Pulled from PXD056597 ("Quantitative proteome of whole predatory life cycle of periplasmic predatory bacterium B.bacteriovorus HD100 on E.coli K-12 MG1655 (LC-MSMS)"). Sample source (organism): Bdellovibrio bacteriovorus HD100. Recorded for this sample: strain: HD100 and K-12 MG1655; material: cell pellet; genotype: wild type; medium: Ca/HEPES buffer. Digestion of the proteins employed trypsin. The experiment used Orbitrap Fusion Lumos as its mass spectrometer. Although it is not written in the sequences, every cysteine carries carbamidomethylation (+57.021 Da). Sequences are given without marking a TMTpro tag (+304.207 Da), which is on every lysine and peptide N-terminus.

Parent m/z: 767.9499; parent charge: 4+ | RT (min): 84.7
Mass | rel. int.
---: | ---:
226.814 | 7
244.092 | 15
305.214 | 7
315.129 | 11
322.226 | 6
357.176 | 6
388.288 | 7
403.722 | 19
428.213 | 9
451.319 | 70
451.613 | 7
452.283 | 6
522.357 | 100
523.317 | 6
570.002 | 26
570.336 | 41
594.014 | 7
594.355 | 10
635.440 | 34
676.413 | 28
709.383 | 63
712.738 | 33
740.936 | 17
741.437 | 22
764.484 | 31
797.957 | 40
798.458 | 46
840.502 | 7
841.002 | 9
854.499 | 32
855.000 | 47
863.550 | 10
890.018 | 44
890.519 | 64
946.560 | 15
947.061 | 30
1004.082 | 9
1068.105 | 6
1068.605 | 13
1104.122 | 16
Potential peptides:
#1 FAADPIKENIAINEAVEIAK	confident
Formula: C121[13C]21H233N27[15N]6O40
Theoretical neutral mass: 3067.7739 Da
Precursor error: -1.1 ppm
Intensity explained: 80%
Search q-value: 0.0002
Explained peaks:
244.092	internal EN
305.214	whole tag
315.129	internal NEA
357.176	internal ENI
428.213	internal ENIA
451.319	y1
452.283	b1
522.357	y2
523.317	b2
594.355	b3
635.440	y3
676.413	b7++
709.383	b4
740.936	b8++
741.437	b8++ M+1
764.484	y4
797.957	b9++
798.458	b9++ M+1
854.499	b10++
855.000	b10++ M+1
863.550	y5
890.018	b11++
890.519	b11++ M+1
946.560	b12++
947.061	b12++ M+1
1068.105	b14++
1068.605	b14++ M+1